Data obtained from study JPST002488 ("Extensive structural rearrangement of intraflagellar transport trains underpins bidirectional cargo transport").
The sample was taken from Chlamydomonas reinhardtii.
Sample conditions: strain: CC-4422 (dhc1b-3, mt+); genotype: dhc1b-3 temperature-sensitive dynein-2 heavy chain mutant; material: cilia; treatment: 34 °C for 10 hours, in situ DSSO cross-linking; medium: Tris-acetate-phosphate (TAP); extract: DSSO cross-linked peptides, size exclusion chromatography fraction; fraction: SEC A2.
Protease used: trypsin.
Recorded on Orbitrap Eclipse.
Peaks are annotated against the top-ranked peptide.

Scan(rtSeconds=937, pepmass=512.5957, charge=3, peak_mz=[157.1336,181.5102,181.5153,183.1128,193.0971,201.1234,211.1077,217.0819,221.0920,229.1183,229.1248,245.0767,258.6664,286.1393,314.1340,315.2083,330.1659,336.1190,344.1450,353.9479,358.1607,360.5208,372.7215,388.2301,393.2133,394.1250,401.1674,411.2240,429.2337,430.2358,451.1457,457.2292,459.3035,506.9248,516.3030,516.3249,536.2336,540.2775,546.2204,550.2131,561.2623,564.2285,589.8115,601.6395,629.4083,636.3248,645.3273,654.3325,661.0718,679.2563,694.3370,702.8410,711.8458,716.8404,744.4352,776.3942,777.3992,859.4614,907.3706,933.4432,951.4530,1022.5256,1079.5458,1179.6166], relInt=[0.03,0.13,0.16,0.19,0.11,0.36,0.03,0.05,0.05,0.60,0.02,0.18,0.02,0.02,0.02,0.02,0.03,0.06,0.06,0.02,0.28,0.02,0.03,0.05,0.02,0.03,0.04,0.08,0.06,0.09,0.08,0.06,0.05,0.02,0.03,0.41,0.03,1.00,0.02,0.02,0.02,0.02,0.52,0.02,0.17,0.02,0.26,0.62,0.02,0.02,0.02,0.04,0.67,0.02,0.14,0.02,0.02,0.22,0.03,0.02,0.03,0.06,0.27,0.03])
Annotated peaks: internal-GY-CO (193.10), a2 (201.12), b2-H2O (211.11), internal-DE-CO (217.08), internal-GY (221.09), b2 (229.12), internal-DE (245.08), y5 2+ (258.67), internal-EVG (286.14), y6 2+ (315.21), a3 (330.17), internal-GYD (336.12), internal-DEV (344.15), b3 (358.16), y7 2+ (372.72), internal-YDD (394.13), internal-DEVG (401.17), a4 (429.23), y8 2+ (430.24), internal-GYDD (451.15), b4 (457.23), y4 (459.30), y5 (516.32), y10 2+ (540.28), y11 2+ (589.81), y6 (629.41), y12-H2O 2+ (645.33), y12 2+ (654.33), y13-H2O 2+ (702.84), y13 2+ (711.85), y7 (744.44), y8 (859.46), b8 (907.37), y9 (1022.53), y10 (1079.55)
Top candidate: LDEVGYDDIGGVRK
ID confidence: 0.99
Modified residues: none | Precursor error: +1.6 ppm | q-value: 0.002 | Protein: Uncharacterized protein (CHLRE_06g269950v5, A8HW56) | Position in protein: 205-218 | Organism: Chlamydomonas reinhardtii | Precursor neutral mass: 1534.765 Da